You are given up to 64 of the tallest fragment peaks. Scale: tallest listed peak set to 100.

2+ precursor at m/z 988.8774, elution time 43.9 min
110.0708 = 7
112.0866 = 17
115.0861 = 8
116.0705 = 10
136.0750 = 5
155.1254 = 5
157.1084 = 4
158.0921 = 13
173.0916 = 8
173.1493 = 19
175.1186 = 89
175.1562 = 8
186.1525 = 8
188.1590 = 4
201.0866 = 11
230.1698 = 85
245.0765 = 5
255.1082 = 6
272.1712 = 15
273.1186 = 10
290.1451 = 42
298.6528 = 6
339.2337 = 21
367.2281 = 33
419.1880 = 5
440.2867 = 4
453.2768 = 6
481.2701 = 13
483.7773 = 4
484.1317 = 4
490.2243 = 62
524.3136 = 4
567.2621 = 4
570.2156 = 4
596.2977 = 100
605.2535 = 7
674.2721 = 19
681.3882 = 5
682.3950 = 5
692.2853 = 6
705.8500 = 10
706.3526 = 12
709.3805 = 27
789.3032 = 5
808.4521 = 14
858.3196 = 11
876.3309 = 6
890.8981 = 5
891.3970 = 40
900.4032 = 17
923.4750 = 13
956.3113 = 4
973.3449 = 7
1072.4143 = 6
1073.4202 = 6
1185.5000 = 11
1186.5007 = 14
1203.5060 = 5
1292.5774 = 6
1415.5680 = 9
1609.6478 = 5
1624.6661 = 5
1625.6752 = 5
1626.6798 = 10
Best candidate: [TMT6plex]-HNDIVDS[Phospho]DS[Phospho]DAEDR [0.99]
Modifications: a TMT 6/10/11-plex tag on the N-terminus, phosphorylation on S7 and phosphorylation on S9; Chemical formula: C69[13C]4H116N21[15N]O38P2; Precursor error: +0.1 ppm; Explained intensity: 66%; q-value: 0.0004; Order not shown by the fragments: S7-S9
Peak labels:
imm H: 110.0708
imm R-NH3: 112.0866
y1-H2O+: 157.1084
y1-NH3+: 158.0921
int. AE-CO: 173.0916
y1+: 175.1186
int. AE: 201.0866
cleaved tag: 230.1698
int. ED: 245.0765
y2-NH3+: 273.1186
y2+: 290.1451
a1+: 339.2337
b1+: 367.2281
y3+: 419.1880
a2+: 453.2768
b2+: 481.2701
y4+: 490.2243
b3+: 596.2977
y5+: 605.2535
y6-H3PO4+: 674.2721
a4+: 681.3882
b4+: 709.3805
y7-H3PO4+: 789.3032
b5+: 808.4521
b6+: 923.4750

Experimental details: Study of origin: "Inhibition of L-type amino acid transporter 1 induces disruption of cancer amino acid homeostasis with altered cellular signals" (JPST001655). Organism(s): Homo sapiens. Conditions of this sample: material: biliary tract cancer cells; strain: KKU-100; time: 15 min; extract: Fe(III)-IMAC phosphopeptide enrichment. Protein cleavage by trypsin. Data acquired on Q Exactive.